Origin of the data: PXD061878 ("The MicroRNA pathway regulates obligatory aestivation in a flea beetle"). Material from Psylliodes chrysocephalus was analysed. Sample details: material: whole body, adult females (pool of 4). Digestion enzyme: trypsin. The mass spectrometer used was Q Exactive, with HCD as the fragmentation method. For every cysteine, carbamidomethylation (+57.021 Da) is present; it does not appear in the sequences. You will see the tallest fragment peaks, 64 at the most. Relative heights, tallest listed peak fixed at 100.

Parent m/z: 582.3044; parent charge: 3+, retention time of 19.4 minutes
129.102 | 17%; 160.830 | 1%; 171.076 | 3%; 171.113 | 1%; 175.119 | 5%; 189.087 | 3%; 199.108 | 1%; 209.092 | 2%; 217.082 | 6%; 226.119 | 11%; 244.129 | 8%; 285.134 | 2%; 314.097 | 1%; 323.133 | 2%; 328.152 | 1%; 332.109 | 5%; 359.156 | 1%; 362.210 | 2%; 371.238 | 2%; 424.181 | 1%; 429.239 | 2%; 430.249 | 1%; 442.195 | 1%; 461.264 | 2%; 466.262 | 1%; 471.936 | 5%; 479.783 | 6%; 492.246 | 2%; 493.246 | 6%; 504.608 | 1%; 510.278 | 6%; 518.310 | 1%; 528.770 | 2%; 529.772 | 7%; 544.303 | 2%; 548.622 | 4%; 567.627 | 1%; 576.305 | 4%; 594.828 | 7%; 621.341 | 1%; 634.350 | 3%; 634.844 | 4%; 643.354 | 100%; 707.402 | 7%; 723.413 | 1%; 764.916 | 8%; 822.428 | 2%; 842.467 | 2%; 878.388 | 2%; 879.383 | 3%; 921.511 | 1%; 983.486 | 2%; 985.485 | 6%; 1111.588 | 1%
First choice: TDDKPTEVGFQRPVR (99%)
Mods: none | Bond coverage: 10 of 14
Fragment assignments: 171.113 -> internal-PT-CO | 175.119 -> y1 | 189.087 -> a2 | 199.108 -> internal-PT | 217.082 -> b2 | 244.129 -> internal-DK | 314.097 -> b3-H2O | 328.152 -> internal-PTE | 332.109 -> b3 | 359.156 -> internal-DDK | 371.238 -> y3 | 430.249 -> y7^2 | 442.195 -> b4-H2O | 471.936 -> y12^3 | 479.783 -> y8^2 | 510.278 -> y13^3 | 544.303 -> y9^2 | 548.622 -> y14^3 | 576.305 -> precursor-H2O^3 | 594.828 -> y10^2 | 634.350 -> y11-H2O^2 | 634.844 -> y11-NH3^2 | 643.354 -> y11^2 | 707.402 -> y12^2 | 764.916 -> y13^2 | 822.428 -> y14^2 | 842.467 -> y7-NH3